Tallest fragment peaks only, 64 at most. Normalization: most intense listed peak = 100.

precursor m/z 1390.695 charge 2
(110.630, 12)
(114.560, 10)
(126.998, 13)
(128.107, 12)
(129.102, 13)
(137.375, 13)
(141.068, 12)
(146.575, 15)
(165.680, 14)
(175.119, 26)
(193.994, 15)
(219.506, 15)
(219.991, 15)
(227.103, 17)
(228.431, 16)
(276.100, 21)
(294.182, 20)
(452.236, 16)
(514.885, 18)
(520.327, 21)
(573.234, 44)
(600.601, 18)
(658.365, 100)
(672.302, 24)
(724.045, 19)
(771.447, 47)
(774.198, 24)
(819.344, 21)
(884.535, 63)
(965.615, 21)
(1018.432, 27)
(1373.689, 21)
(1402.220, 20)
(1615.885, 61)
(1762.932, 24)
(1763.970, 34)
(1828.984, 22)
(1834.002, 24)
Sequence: [Acetyl]-IC[Carbamidomethyl]EQVM[Oxidation]QAFGGNIYQVIIGGAALNR - weak
Observed mass: 2779.375 Da
Peak annotations: a1 = 128.11, y1 = 175.12, internal M[Oxidation]Q = 276.10, b4 = 573.23, y7 = 658.37, b5 = 672.30, y8 = 771.45, b6 = 819.34, y9 = 884.54, b8 = 1018.43, y16 = 1615.89, y18 = 1834.00

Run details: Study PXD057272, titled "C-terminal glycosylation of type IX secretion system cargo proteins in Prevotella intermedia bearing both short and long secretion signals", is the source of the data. Organism of origin: Prevotella intermedia ATCC 25611 = DSM 20706. Recorded for this sample: strain: ATCC 25611; medium: brain-heart infusion and tryptic soy broth with hemin, vitamin K and cysteine; time: 24 h growth. The proteins underwent trypsin digestion. Spectrometer: Orbitrap Fusion Lumos.